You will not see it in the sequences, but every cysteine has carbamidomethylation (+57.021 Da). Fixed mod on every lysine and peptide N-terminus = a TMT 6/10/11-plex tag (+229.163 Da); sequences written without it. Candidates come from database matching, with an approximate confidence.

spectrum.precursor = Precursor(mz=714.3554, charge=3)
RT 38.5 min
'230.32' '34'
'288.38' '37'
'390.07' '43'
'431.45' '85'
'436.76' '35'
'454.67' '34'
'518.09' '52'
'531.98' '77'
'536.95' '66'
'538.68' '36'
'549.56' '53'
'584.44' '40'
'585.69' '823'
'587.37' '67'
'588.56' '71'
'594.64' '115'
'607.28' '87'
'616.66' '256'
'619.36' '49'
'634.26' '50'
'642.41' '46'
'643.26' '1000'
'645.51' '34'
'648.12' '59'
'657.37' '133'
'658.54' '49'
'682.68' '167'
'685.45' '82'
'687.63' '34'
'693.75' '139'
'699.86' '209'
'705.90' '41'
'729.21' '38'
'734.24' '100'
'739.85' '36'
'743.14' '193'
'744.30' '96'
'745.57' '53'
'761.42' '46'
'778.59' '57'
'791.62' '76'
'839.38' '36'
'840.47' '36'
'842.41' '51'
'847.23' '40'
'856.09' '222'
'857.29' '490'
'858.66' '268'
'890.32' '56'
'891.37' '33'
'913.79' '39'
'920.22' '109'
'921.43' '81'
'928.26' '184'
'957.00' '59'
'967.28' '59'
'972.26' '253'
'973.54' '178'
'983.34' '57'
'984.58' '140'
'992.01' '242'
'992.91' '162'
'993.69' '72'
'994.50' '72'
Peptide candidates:
* AYTGREFDDLSPEQQR	99%
Chemical formula: C89[13C]4H142N25[15N]O32
Theoretical neutral mass: 2140.0388 Da
Bonds covered: 6 of 15
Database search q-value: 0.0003
Protein match: Sarcoplasmic/endoplasmic reticulum calcium ATPase 3 (ATP2A3, Q93084)
Protein positions: 652-667
Protein's organism: Homo sapiens
Annotation:
'230.32' '34' = ?
'288.38' '37' = ?
'390.07' '43' = ?
'431.45' '85' = ?
'436.76' '35' = ?
'454.67' '34' = ?
'518.09' '52' = ?
'531.98' '77' = ?
'536.95' '66' = ?
'538.68' '36' = ?
'549.56' '53' = ?
'584.44' '40' = ?
'585.69' '823' = b8++
'587.37' '67' = ?
'588.56' '71' = ?
'594.64' '115' = ?
'607.28' '87' = ?
'616.66' '256' = ?
'619.36' '49' = ?
'634.26' '50' = ?
'642.41' '46' = ?
'643.26' '1000' = b9++
'645.51' '34' = ?
'648.12' '59' = ?
'657.37' '133' = y5
'658.54' '49' = y5 M+1
'682.68' '167' = y11++
'685.45' '82' = ?
'687.63' '34' = ?
'693.75' '139' = ?
'699.86' '209' = ?
'705.90' '41' = ?
'729.21' '38' = ?
'734.24' '100' = ?
'739.85' '36' = ?
'743.14' '193' = b11++
'744.30' '96' = ?
'745.57' '53' = ?
'761.42' '46' = b5-NH3
'778.59' '57' = b5
'791.62' '76' = ?
'839.38' '36' = ?
'840.47' '36' = ?
'842.41' '51' = ?
'847.23' '40' = ?
'856.09' '222' = b13++
'857.29' '490' = y7
'858.66' '268' = ?
'890.32' '56' = ?
'891.37' '33' = ?
'913.79' '39' = ?
'920.22' '109' = b14++
'921.43' '81' = ?
'928.26' '184' = ?
'957.00' '59' = ?
'967.28' '59' = ?
'972.26' '253' = y8
'973.54' '178' = ?
'983.34' '57' = ?
'984.58' '140' = ?
'992.01' '242' = ?
'992.91' '162' = ?
'993.69' '72' = ?
'994.50' '72' = ?

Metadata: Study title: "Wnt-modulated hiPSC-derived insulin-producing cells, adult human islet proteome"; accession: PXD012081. Organism(s): Homo sapiens. Conditions of this sample: run type: fraction series; material: hiPSC-derived pancreatic endocrine cells and adult pancreatic islets (mixed in TMT pool); extract: basic pH reversed-phase peptide fraction. enzyme=trypsin. MS instrument: Orbitrap Fusion | fragmentation: CID. Fragment masses are of low resolution, good to about 0.5 m/z.